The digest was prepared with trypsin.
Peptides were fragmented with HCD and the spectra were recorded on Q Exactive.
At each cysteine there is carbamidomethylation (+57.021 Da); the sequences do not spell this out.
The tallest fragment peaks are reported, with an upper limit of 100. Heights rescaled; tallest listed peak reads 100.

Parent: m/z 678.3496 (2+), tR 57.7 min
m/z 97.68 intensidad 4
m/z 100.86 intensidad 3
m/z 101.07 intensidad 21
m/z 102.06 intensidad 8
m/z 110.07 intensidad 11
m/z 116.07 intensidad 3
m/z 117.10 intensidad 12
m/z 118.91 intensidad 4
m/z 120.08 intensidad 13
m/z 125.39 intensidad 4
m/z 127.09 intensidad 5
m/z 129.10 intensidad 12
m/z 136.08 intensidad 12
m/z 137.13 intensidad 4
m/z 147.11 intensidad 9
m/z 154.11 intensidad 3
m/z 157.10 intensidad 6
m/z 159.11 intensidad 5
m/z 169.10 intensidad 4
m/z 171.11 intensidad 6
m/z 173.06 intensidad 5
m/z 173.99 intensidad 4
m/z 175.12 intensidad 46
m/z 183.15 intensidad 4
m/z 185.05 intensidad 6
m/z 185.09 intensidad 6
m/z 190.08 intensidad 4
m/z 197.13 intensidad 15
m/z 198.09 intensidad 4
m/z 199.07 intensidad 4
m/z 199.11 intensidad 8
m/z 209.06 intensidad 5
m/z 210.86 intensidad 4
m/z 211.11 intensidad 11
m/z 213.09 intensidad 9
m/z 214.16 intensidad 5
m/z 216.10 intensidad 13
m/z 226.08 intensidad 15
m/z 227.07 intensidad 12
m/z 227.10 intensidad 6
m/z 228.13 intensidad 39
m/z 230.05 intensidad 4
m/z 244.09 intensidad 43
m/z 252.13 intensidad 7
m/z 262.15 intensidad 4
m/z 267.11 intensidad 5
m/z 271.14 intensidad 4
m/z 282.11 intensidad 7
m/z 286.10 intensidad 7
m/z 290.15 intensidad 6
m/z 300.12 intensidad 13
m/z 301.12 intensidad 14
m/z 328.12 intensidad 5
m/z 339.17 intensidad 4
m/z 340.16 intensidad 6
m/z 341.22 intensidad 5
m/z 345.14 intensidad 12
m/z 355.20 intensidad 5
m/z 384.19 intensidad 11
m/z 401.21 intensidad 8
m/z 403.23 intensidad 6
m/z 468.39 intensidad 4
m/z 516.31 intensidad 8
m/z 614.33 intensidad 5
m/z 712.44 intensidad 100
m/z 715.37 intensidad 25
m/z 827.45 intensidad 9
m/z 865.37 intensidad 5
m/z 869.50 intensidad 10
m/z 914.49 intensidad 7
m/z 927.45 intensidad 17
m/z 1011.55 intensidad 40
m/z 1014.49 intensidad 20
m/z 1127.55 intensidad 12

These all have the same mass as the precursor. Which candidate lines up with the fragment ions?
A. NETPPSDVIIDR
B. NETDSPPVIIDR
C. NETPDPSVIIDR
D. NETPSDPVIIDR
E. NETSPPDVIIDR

Selected: D, NETPSDPVIIDR. How many b and y ions match? 8 for A, 8 for B, 8 for C, 10 for D and 8 for E.

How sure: 99%
Ion assignments: 712.44 -> y6 | 175.12 -> y1 | 244.09 -> b2 | 1011.55 -> y9 | 226.08 -> b2-18 | 216.10 -> a2 | 300.12 -> int. PSD | 227.07 -> b2-17 | 345.14 -> b3 | 827.45 -> y7 | 516.31 -> y4 | 102.06 -> imm. E | 914.49 -> y8 | 282.11 -> int. PSD-18 | 403.23 -> y3 | 290.15 -> y2 | 328.12 -> b3-17